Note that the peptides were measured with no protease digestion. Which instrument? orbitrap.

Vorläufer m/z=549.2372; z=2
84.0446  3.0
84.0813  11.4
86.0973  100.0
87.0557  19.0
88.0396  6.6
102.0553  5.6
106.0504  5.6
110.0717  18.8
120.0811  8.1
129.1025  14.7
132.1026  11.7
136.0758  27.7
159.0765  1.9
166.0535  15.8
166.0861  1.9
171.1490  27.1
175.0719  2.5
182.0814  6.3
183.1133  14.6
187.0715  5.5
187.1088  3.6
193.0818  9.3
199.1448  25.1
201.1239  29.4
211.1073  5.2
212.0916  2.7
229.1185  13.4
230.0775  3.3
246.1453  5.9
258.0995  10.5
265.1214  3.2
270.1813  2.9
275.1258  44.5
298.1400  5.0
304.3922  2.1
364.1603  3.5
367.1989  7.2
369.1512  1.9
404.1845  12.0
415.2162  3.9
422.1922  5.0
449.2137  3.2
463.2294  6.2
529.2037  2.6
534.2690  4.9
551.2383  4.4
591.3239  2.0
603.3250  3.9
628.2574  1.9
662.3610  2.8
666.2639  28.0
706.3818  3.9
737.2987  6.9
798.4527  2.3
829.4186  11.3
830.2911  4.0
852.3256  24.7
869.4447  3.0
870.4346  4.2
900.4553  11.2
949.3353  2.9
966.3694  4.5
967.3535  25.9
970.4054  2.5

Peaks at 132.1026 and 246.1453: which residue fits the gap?
That is a gap of 114.0427, so it matches asparagine (N) (residue mass 114.0429).

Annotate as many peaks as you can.
y1: 132.1026
y2: 246.1453
b2: 275.1258
b3: 422.1922
b4: 551.2383
b5: 666.2639
b6: 737.2987
b6 2+: 369.1512
b7: 852.3256
b8: 966.3694
y2-NH3: 229.1185
b3-H2O: 404.1845
b8-NH3: 949.3353
internal DA-CO: 159.0765
internal DA: 187.0715
internal DN: 230.0775
internal HFED: 529.2037
imm. E-H2O: 84.0446
imm. L/I: 86.0973
imm. N: 87.0557
imm. D: 88.0396
imm. E: 102.0553
imm. H: 110.0717
imm. F: 120.0811

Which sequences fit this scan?
HHFEDADNI, firm
Likely co-fragmented peptide: VVAPEHVKGY, charge 2, m/z 549.80; its peaks: y1 182.0814, b2 199.1448, b3 270.1813, y3 367.1989, y5 603.3250, y7 829.4186, y8 900.4553